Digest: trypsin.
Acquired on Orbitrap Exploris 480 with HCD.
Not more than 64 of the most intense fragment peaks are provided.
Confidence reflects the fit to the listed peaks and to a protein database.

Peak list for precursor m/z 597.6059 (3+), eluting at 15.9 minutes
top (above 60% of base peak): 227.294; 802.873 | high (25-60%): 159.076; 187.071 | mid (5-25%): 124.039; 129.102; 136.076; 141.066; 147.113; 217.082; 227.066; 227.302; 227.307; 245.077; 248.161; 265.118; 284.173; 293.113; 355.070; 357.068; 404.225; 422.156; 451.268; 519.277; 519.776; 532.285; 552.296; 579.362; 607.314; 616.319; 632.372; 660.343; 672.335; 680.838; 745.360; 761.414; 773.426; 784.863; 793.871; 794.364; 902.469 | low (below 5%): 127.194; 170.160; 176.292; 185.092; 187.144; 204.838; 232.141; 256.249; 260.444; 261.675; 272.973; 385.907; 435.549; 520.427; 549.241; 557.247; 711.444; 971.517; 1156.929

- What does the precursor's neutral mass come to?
  1789.796 Da, where the mass equals 3 times (m/z − 1.00728).

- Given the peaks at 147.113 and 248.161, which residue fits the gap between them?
  Delta = 101.048; match: threonine (T) (residue mass 101.048).

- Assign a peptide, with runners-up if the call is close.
  1) GEDEEENNLEVRETK | 99%

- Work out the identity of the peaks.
  y1-H2O (129.102) | y1 (147.113) | a2 (159.076) | b2 (187.071) | y2 (248.161) | y10-H2O^2 (607.314) | y10^2 (616.319) | y5 (632.372) | y11^2 (680.838) | y12^2 (745.360) | y6 (761.414) | y13-H2O^2 (793.871) | y13-NH3^2 (794.364) | y13^2 (802.873) | y8-NH3 (971.517)
Probable co-eluting peptide: YEELQQTAGR (2+, m/z 597.79): y2 (232.141) | b2 (293.113) | y4 (404.225) | b3 (422.156) | y5 (532.285) | y6 (660.343) | y7 (773.426) | y8 (902.469)